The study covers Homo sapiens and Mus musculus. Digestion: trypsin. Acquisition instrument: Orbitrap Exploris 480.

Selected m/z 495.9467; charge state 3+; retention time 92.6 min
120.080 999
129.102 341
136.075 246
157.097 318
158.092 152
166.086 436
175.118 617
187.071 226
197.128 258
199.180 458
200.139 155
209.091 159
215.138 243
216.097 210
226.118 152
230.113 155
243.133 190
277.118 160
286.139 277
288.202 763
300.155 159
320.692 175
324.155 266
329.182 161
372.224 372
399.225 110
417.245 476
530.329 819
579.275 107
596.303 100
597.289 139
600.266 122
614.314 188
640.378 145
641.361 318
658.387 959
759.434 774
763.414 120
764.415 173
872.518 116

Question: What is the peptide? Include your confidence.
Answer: VGELTNLTQIELR
Estimated confidence: near certain
Also possible: none in contention

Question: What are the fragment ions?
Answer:
a2: 129.102
b2: 157.097
y1-NH3: 158.092
y1: 175.118
internal-GE: 187.071
internal-LT-H2O: 197.128
internal-LT: 215.138
internal-TN: 216.097
internal-TQ: 230.113
internal-EL: 243.133
b3: 286.139
y2: 288.202
internal-GEL: 300.155
y5-H2O 2+: 320.692
internal-LTN: 329.182
b4: 399.225
y3: 417.245
y4: 530.329
b6-H2O: 596.303
b6-NH3: 597.289
b6: 614.314
y5-H2O: 640.378
y5-NH3: 641.361
y5: 658.387
y6: 759.434
y7: 872.518

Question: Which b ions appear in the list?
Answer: b2, b3, b4 and b6.